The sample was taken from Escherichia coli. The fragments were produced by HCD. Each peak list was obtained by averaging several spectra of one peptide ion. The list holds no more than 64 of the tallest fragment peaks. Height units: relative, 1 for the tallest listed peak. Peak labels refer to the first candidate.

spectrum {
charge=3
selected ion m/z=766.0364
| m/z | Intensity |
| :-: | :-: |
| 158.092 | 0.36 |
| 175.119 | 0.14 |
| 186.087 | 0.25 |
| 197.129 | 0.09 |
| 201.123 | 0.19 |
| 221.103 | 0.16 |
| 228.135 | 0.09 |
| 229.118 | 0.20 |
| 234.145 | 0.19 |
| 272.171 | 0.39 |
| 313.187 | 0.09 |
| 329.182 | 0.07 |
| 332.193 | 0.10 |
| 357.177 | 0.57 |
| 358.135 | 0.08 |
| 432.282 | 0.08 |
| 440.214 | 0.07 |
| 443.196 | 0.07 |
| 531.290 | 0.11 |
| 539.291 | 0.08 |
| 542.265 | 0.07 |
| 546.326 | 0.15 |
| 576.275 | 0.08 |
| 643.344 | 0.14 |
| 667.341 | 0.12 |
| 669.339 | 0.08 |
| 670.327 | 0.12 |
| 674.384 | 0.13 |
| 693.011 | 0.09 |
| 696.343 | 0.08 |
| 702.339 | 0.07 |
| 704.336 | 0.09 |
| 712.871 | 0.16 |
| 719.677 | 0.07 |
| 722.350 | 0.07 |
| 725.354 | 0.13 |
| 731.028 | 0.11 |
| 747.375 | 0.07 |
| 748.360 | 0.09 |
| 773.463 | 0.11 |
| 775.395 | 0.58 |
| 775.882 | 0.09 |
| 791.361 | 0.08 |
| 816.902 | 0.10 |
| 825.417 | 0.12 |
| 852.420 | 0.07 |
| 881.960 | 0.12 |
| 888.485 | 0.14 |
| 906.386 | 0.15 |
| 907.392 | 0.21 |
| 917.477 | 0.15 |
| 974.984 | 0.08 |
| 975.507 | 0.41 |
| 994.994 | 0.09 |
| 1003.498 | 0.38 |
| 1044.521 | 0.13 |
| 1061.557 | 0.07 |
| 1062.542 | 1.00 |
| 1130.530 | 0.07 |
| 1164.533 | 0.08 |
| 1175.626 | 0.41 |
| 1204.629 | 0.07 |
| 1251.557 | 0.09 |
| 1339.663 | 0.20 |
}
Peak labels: 234.145 (y2 +SK) | 432.282 (y4 +VV) | 775.395 (y7 +PMD) | 1061.557 (y10 +GTK) | 531.290 (y10++) | 1339.663 (y12 +YD) | 670.327 (y12++) | 704.336 (y19+++) | 186.087 (b2 +NA) | 358.135 (b4 +GD) | 542.265 (b6 +AI) | 1044.521 (y10-NH3) | 158.092 (a2) | 357.177 (int GDAI) | 443.196 (int PMDV)
Interpretation: NAGDAIM(+57.02)QVYDGTKPMDVVSK
Conf.: good, 90%
Modifications: carbamidomethylation on M7; Share of listed intensity explained: 29%; Cleavages seen: 8 of 20; Taxon: Escherichia coli